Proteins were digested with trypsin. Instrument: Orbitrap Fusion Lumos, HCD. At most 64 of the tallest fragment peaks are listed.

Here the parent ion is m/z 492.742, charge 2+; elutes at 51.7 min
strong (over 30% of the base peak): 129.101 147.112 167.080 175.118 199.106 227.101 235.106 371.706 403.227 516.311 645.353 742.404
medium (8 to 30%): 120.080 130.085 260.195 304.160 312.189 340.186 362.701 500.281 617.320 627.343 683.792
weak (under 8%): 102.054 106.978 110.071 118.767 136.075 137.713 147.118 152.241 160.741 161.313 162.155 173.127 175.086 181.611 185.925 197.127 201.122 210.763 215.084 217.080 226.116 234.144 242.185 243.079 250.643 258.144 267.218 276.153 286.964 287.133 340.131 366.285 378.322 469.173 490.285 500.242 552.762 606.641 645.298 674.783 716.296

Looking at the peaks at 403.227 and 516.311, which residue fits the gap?
Observed 113.084, residue mass 113.084, matched to leucine or isoleucine (L/I).

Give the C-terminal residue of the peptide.
R (arginine).

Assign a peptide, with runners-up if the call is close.
[-17.0265]-QMPEIVER [high]

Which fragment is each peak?
371.706 → y6^2+
516.311 → y4
645.353 → y5
227.101 → internal PE
403.227 → y3
199.106 → internal PE-CO
742.404 → y6
175.118 → y1
304.160 → y2
362.701 → y6-H2O^2+
340.186 → internal PEI
627.343 → y5-H2O
469.173 → b4
243.079 → b2
340.131 → b3
215.084 → a2
287.133 → y2-NH3
102.054 → imm E

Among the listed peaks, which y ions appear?
y1, y2, y3, y4, y5 and y6.

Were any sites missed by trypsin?
It has none.

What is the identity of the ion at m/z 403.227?
That's y3 at m/z 403.227, in other words the last 3 residues (VER), charge 1+.